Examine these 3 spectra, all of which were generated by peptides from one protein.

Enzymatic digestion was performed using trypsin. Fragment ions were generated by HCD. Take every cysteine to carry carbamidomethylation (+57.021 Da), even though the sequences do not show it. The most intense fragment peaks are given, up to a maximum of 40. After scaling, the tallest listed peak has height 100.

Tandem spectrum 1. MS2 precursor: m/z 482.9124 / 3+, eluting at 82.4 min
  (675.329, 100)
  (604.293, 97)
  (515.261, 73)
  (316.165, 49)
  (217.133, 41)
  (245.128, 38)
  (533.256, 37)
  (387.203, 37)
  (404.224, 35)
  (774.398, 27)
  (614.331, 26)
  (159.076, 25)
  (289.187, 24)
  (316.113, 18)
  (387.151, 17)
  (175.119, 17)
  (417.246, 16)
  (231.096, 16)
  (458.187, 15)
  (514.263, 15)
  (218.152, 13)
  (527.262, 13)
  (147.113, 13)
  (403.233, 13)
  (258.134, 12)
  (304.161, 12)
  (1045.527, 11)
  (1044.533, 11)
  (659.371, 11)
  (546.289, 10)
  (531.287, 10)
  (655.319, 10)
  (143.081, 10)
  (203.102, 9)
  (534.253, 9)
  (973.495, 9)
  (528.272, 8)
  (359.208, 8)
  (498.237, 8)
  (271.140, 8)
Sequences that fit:
  GTPFAAQVAAEDAAK (prob. 0.99)
Peak identities: 143.081 internal AA; 147.113 y1; 159.076 b2; 217.133 internal PF-28; 218.152 y2; 245.128 internal PF; 271.140 internal AAQ; 289.187 y3; 316.113 internal AED; 316.165 internal PFA; 387.151 internal AAED; 387.203 internal PFAA; 515.261 internal PFAAQ; 527.262 b6-18; 533.256 y5; 604.293 y6; 614.331 internal PFAAQV; 655.319 b7-18; 675.329 y7; 774.398 y8; 973.495 y10; 1044.533 y11

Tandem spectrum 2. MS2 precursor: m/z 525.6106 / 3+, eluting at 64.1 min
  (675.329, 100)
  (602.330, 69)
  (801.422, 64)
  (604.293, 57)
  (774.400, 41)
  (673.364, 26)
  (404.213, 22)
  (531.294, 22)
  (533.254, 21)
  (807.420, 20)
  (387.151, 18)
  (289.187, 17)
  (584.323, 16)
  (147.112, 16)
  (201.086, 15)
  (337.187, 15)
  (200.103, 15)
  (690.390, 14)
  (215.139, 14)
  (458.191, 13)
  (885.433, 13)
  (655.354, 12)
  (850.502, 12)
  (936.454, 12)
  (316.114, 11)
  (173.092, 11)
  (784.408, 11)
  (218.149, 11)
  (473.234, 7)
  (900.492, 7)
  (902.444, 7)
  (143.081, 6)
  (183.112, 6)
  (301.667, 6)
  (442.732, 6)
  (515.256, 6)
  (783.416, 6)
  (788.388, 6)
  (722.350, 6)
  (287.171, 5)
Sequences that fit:
  KGTPFAAQVAAEDAAK (prob. 0.99)
Peak identities: 143.081 internal AA; 147.112 y1; 173.092 internal AE-28; 200.103 internal AQ; 201.086 internal AE; 218.149 y2; 287.171 b3; 289.187 y3; 301.667 b6^2+; 316.114 internal AED; 337.187 b7^2+; 387.151 internal AAED; 404.213 y4; 531.294 b5; 533.254 y5; 584.323 b6-18; 602.330 b6; 604.293 y6; 655.354 b7-18; 673.364 b7; 675.329 y7; 774.400 y8; 783.416 b8-18; 801.422 b8; 885.433 y9-17; 900.492 b9

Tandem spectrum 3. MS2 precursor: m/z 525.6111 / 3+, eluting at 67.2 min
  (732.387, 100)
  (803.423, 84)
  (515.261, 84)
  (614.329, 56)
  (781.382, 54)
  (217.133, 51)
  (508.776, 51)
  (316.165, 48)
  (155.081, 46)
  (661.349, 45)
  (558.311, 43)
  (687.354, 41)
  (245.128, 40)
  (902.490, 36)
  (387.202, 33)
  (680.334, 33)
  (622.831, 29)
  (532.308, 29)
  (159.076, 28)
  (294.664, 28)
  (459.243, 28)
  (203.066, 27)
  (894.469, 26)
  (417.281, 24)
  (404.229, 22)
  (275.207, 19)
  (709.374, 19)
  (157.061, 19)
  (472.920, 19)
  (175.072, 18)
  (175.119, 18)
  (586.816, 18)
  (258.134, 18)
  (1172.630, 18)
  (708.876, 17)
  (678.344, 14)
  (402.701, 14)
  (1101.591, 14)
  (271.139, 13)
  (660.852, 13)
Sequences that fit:
  GTPFAAQVAAEDAAKK (prob. 0.99)
Peak identities: 159.076 b2; 271.139 internal AAQ; 275.207 y2; 316.165 internal PFA; 387.202 internal PFAA; 417.281 y4; 472.920 y14^3+; 515.261 internal PFAAQ; 532.308 y5; 586.816 y12^2+; 614.329 internal PFAAQV; 661.349 y6; 708.876 y14^2+; 709.374 y14^2+ isotope; 732.387 y7; 803.423 y8; 902.490 y9; 1101.591 y11; 1172.630 y12

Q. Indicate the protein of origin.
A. Small ribosomal subunit protein uS11 (rpsK, Q6MJ34, Bdellovibrio bacteriovorus).

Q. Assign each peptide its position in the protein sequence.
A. KGTPFAAQVAAEDAAK (58-73), GTPFAAQVAAEDAAK (59-73), GTPFAAQVAAEDAAKK (59-74).

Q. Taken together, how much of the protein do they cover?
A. Coverage 13% (17/130 residues).